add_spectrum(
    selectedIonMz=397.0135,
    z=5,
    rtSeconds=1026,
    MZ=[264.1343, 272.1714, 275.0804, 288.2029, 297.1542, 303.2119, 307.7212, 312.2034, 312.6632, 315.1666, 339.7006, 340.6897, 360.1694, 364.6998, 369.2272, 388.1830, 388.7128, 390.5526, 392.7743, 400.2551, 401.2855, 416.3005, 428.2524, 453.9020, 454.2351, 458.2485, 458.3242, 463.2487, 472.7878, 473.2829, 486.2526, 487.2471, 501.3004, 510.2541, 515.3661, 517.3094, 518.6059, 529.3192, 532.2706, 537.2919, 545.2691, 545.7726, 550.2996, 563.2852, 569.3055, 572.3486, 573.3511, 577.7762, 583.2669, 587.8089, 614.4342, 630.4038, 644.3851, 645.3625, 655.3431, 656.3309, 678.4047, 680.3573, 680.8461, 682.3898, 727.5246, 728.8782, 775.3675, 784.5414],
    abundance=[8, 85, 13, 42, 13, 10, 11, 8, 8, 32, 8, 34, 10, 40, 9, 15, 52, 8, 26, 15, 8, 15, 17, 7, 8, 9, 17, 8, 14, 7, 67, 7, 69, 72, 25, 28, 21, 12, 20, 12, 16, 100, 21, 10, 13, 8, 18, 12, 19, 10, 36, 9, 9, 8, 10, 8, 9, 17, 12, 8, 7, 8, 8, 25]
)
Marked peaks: {"y5": 569.3055, "y6 +I": 682.3898, "y10²⁺": 587.8089, "y12²⁺ +GQ": 680.3573, "y12³⁺": 453.9020, "y13²⁺ +P": 728.8782, "y13³⁺": 486.2526, "y14³⁺ +P": 518.6059, "b3 +LSN": 315.1666, "b4 +L": 428.2524, "b3-H2O": 297.1542, "a4": 400.2551, "y12³⁺ iso1": 454.2351}
Call: LSNLPPGQHAFHIHEVGK
Reliability: probable
Modified residues: none
Molecular formula: C90H137N27O24
Error: -0.9 ppm
Intensity explained: 18%
Backbone bonds with an ion: 7 of 17
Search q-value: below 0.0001
Species: Myxococcus xanthus
Neutral mass: 1980.031 Da
Order not shown by the fragments: L1-N3, G7-Q8, H9-H12, H14-K18
Probably co-isolated: GEGC(cam)GIVVLKR (3+), giving y2 303.2119, y3 416.3005, y4 515.3661, y5 614.4342, y6 727.5246, y7 784.5414

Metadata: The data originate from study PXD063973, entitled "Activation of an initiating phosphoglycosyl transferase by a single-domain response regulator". Organism of origin: Myxococcus xanthus DK 1622. Sample conditions: strain: DK1622 background; material: cells. Digestion enzyme: trypsin. Acquisition: HCD on Orbitrap Exploris 480.